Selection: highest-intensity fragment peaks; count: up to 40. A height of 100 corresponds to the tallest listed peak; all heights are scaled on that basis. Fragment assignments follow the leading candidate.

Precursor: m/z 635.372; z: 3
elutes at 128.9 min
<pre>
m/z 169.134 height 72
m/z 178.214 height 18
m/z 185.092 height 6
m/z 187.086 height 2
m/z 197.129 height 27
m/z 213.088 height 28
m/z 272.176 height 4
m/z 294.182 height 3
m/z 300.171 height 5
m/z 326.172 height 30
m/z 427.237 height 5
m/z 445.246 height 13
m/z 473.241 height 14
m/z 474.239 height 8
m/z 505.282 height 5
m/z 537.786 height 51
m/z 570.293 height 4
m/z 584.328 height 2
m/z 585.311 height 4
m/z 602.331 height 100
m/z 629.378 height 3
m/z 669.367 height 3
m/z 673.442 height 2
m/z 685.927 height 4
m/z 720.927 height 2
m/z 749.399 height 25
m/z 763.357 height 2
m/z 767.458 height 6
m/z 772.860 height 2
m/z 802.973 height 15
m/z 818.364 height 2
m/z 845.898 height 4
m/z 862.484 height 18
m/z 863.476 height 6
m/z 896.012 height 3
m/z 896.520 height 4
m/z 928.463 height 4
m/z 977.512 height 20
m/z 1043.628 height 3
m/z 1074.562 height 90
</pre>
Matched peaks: y5 673.44, y8 +EQL 1043.63, y10²⁺ +TI 629.38, y11²⁺ +L 685.93, y12²⁺ +Y 767.46, y13²⁺ +A 802.97, y14²⁺ +W 896.01, b2 +LW 300.17, a2 272.18, y14²⁺ 13C 896.52
Suggested sequence: LWAYLTIEQLLEKRK
Certainty: 0.90
Calculated monoisotopic mass: 1903.0931 Da | Matched intensity: 8% | Bonds covered: 7 of 14 | Neutral mass: 1903.094 Da | Residues whose order the peaks leave open: T6-I7, E8-L10, L11-K15

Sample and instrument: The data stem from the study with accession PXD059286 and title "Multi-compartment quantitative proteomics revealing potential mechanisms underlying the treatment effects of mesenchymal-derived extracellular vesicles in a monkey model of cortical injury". Biological source: Macaca mulatta. Sample conditions: material: depleted plasma; health: cortical injury of primary motor cortex; time: 14 days after injury (before second infusion). Proteolysis was carried out with trypsin. Measured on Orbitrap Fusion Lumos (HCD).